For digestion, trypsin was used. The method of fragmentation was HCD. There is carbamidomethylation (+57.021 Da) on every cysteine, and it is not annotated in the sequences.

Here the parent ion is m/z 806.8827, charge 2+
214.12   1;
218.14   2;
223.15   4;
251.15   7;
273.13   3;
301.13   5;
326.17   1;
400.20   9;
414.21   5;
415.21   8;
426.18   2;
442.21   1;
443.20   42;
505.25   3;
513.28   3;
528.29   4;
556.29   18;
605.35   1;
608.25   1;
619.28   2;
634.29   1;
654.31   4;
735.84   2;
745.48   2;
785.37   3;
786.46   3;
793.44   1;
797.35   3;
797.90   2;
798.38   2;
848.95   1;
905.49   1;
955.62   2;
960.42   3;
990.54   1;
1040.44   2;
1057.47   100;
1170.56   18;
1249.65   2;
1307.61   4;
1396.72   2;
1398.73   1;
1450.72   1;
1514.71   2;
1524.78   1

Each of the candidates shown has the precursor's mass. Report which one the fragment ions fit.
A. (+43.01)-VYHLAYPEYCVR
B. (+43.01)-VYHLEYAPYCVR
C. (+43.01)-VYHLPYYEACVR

C: (+43.01)-VYHLPYYEACVR. Matched b and y ions per candidate: 7 for A, 7 for B and 11 for C.

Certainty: secure
Peak annotations: 223.15 -> internal HL-CO; 251.15 -> internal HL; 273.13 -> internal YH-CO; 301.13 -> internal YH; 414.21 -> internal YHL; 415.21 -> a3; 443.20 -> b3; 505.25 -> y4; 528.29 -> a4; 556.29 -> b4; 634.29 -> y5; 654.31 -> y10(2+); 735.84 -> y11(2+); 797.35 -> y6; 798.38 -> prec-NH3(2+); 960.42 -> y7; 1040.44 -> y8-NH3; 1057.47 -> y8; 1170.56 -> y9; 1307.61 -> y10